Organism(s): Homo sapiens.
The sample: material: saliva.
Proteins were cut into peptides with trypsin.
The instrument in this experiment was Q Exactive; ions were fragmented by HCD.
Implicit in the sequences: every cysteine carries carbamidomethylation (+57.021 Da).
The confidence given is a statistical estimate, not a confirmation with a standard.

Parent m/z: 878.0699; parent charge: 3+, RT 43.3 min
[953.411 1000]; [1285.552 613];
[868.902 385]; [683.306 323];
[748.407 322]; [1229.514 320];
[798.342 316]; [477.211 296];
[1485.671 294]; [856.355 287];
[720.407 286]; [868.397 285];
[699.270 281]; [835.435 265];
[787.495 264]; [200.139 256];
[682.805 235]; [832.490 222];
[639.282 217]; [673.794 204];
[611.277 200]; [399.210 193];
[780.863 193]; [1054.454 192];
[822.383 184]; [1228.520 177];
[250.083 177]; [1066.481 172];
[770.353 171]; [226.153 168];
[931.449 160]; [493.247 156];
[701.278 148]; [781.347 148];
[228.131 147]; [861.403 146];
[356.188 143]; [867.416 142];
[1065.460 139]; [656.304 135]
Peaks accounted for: a2 200.139, b2 228.131, b3 356.188, y8++ 477.211, b4 493.247, b10++ 639.282, b5 656.304, b11-H2O++ 673.794, b11++ 682.805, b11++ isotope 683.306, internal-PPCTEN 699.270, b13-H2O++ 780.863, b13-NH3++ 781.347, y7 856.355, y8 953.411, y9 1054.454, b8-H2O 1065.460, b8-NH3 1066.481
Peptide call: NLQHYYTYHGSLTTPPCTENVH
How sure: 90%
Modifications: only the fixed ones
Molecular formula: C116H166N32O37S
Theoretical neutral mass: 2631.1812 Da
Share of listed intensity explained: 45%
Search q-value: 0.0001
Protein: Carbonic anhydrase 6 (CA6, P23280)
Taxon: Homo sapiens
Observed mass: 2631.188 Da
Order taken from the database: N1-L2, Y6-G10, L12-T13, P16-H22